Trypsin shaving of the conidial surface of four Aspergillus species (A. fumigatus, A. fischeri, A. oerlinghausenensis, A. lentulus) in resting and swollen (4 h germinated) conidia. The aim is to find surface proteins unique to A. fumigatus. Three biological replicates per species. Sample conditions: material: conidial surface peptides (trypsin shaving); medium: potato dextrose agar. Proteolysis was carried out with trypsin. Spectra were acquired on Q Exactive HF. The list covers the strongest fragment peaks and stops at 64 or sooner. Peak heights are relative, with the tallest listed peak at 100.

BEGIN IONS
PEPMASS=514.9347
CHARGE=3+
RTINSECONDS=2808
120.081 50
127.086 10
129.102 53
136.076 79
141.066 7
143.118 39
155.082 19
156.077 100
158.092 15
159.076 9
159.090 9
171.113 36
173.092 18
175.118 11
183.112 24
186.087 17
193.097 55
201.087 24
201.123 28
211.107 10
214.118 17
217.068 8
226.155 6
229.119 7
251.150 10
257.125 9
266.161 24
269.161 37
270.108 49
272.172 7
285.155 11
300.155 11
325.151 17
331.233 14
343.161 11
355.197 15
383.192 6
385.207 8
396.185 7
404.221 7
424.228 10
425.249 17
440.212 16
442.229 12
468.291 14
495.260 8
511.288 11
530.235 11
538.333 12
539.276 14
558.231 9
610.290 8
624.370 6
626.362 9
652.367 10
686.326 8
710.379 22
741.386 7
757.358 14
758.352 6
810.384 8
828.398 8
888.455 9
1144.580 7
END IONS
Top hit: VAEVNAAFDSAHKAL
Confidence: 0.95
Mods: none
Formula: C68H107N19O22
Calculated mass: 1541.7838 Da
Precursor mass error: -1.0 ppm
Share of listed intensity explained: 18%
Bond coverage: 8 of 14
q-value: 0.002
Specificity: one end was not made by the enzyme
Peak identities:
mz,ion
120.08,imm. F
143.12,a2
171.11,b2
468.29,y4
331.23,y3
300.16,b3
626.36,y6
888.46,y8
495.26,b5-H2O
741.39,y7
1144.58,y11